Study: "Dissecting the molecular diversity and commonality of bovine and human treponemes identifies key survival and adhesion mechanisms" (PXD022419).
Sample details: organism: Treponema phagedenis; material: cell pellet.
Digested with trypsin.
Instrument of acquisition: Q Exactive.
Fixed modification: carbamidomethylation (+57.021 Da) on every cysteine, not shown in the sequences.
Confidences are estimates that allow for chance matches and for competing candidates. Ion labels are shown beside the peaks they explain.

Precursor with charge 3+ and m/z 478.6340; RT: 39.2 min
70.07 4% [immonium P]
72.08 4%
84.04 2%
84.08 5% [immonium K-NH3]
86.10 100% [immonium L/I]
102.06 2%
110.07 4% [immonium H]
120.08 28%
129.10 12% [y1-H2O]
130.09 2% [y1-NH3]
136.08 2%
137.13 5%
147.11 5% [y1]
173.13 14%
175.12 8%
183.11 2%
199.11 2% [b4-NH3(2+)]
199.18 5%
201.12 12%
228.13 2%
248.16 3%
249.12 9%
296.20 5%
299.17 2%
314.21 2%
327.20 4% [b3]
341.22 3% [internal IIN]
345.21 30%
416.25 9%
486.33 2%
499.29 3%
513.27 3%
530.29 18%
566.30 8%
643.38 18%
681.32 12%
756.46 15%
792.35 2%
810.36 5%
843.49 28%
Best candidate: TKPSHIIINGLLK (prob. 60%)
Measured neutral mass: 1432.880 Da
Looks chimeric with: ISLINAPTK [z=2] - b2 201.12, y2 248.16, b3 314.21, y3 345.21, y4 416.25, y5 530.29, y6 643.38, y7 756.46, y8 843.49